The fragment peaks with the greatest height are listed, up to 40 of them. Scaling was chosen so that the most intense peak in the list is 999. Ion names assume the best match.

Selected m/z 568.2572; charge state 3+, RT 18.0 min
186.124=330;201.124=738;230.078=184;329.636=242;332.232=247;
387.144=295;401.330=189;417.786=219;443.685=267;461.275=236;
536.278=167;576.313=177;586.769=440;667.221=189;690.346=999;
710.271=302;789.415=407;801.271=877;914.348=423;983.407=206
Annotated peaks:
332.232,y3+ +GKK
461.275,y4+ +E
690.346,y6+ +ND
789.415,y7+ +V
801.271,b6+
914.348,b7+ +L
201.124,a2+
186.124,GK internal
230.078,ND internal
Candidate sequences: {"DLDHC[+57.0215]C[+57.0215]LVNDEGKK": 0.90}
Molecular formula: C68H111N21O26S2
Precursor mass error: +2.8 ppm
Explained intensity: 62%
Bond coverage: 5 of 13
Neutral mass: 1701.750 Da

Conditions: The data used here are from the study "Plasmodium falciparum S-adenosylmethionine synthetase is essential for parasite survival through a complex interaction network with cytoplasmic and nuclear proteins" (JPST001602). Sample conditions: organism: Plasmodium falciparum; strain: NF54; extract: streptavidin pull-down of biotinylated proteins; method: nanoLC-MS/MS Orbitrap Exploris 480 DDA positive mode. Digestion protease: trypsin. MS/MS fragmentation: HCD.